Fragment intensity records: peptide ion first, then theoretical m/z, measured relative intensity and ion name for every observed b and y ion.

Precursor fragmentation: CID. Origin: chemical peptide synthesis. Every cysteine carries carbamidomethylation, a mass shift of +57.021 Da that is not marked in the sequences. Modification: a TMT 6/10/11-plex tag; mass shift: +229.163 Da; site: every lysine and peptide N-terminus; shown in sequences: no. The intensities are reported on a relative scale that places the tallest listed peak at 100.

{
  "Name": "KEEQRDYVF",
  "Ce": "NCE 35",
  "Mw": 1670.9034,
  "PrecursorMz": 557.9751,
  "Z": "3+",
  "ions": {"166.086": [6, "y1"], "294.218": [9, "b1^2"], "358.739": [41, "b2^2"], "414.206": [3, "y6^2"], "423.260": [100, "b3^2"], "428.218": [6, "y3"], "478.727": [3, "y7^2"], "487.290": [29, "b4^2"], "543.245": [24, "y4"], "565.340": [3, "b5^2"], "622.854": [29, "b6^2"], "699.346": [6, "y5"], "704.385": [35, "b7^2"], "753.919": [71, "b8^2"], "827.405": [32, "y6"], "845.513": [3, "b3"], "956.447": [15, "y7"], "1085.490": [6, "y8"]}
}

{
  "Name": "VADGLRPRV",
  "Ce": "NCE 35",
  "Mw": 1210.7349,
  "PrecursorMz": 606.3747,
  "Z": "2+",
  "ions": {"329.239": [2, "b1"], "349.227": [2, "y6^2"], "371.240": [4, "y3"], "400.276": [2, "b2"], "421.258": [1, "b6^2"], "469.785": [2, "b7^2"], "515.303": [50, "b3"], "527.341": [16, "y4"], "547.835": [100, "b8^2"], "685.408": [1, "b5"], "697.447": [37, "y6"], "812.474": [1, "y7"], "841.509": [4, "b6"], "883.511": [1, "y8"]}
}

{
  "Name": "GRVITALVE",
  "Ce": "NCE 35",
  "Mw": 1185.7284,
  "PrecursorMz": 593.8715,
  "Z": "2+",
  "ions": {"247.129": [5, "y2"], "328.226": [1, "b4^2"], "378.750": [4, "b5^2"], "414.269": [18, "b6^2"], "443.293": [1, "b2"], "470.811": [92, "b7^2"], "520.345": [100, "b8^2"], "542.361": [1, "b3"], "655.445": [2, "b4"], "756.493": [2, "b5"], "827.530": [9, "b6"], "940.614": [30, "b7"], "1039.682": [4, "b8"]}
}

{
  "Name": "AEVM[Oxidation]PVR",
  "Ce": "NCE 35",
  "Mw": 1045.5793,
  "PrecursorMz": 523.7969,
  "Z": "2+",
  "ions": {"175.119": [35, "y1"], "301.207": [15, "b1"], "371.240": [11, "y3"], "430.250": [72, "b2"], "529.318": [25, "b3"], "617.344": [40, "y5"], "676.354": [100, "b4"], "746.387": [18, "y6"], "773.406": [2, "b5"], "872.475": [50, "b6"]}
}

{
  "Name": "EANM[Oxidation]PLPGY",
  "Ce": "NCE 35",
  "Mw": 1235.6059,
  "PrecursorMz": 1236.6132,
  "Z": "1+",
  "ions": {"359.213": [1, "b1"], "430.250": [4, "b2"], "544.293": [21, "b3"], "546.292": [2, "y5"], "691.328": [32, "b4"], "693.328": [1, "y6"], "788.381": [4, "b5"], "878.408": [1, "y8"], "901.465": [100, "b6"], "998.518": [12, "b7"], "1055.539": [11, "b8"]}
}

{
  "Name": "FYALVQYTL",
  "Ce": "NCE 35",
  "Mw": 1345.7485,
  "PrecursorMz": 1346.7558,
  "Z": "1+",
  "ions": {"377.239": [1, "b1"], "540.302": [20, "b2"], "611.339": [40, "b3"], "724.423": [71, "b4"], "823.492": [90, "b5"], "951.550": [100, "b6"], "1114.613": [89, "b7"], "1215.661": [78, "b8"]}
}

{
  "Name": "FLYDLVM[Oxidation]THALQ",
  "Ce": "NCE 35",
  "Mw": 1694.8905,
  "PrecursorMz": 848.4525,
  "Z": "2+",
  "ions": {"377.239": [3, "b1"], "468.257": [3, "y4"], "490.323": [3, "b2"], "569.304": [3, "y5"], "603.795": [9, "y10^2"], "653.386": [4, "b3"], "660.337": [9, "y11^2"], "683.357": [32, "b9^2"], "716.340": [5, "y6"], "718.876": [100, "b10^2"], "768.413": [16, "b4"], "775.418": [82, "b11^2"], "815.408": [17, "y7"], "881.497": [5, "b5"], "928.492": [6, "y8"], "980.565": [11, "b6"], "1043.519": [1, "y9"], "1127.601": [6, "b7"], "1206.582": [2, "y10"], "1228.649": [8, "b8"], "1365.707": [3, "b9"]}
}